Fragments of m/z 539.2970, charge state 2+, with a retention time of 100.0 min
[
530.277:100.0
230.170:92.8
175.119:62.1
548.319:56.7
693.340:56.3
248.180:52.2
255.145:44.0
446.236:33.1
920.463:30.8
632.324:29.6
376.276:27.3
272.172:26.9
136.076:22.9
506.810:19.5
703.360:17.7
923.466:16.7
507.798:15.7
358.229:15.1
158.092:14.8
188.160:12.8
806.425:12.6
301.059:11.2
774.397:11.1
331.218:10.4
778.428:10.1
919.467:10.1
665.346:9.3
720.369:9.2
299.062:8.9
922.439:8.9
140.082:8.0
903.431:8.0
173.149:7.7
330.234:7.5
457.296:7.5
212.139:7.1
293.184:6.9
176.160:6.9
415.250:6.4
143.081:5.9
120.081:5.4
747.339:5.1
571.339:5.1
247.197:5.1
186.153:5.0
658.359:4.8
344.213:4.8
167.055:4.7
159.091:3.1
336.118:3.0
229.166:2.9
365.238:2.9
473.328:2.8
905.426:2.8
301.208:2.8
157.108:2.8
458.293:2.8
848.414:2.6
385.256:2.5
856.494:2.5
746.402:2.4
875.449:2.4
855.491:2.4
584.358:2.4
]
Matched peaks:
136.076: immonium Y
157.108: y1-H2O
158.092: y1-NH3
175.119: y1
230.170: cleaved tag
255.145: y2-NH3
272.172: y2
330.234: a1
336.118: int. GDY
358.229: b1
385.256: y3
415.250: b2
530.277: b3
548.319: y4
665.346: a4
693.340: b4
720.369: y6
778.428: a5
806.425: b5
ID: (+229.16)-QGDYIPR
How sure: 99%
Competing matches: none found
Modifications: a TMT 6/10/11-plex tag on the N-terminus | Monoisotopic mass: 1076.5817 Da | Precursor mass error: -2.1 ppm | Matched intensity: 55% | Cleavages seen: 6 of 6 | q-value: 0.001 | Species: Homo sapiens | Residues whose order the peaks leave open: none

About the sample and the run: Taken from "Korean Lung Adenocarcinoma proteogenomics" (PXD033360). Species sampled: Homo sapiens. Experimental condition: material: lung tissue; clinical group: never-smoker lung adenocarcinoma without EGFR or ALK alteration; extract: tryptic peptides, high-pH reversed-phase fraction, global proteome; fraction: 1. The protease here was trypsin. Setup: Q Exactive, HCD.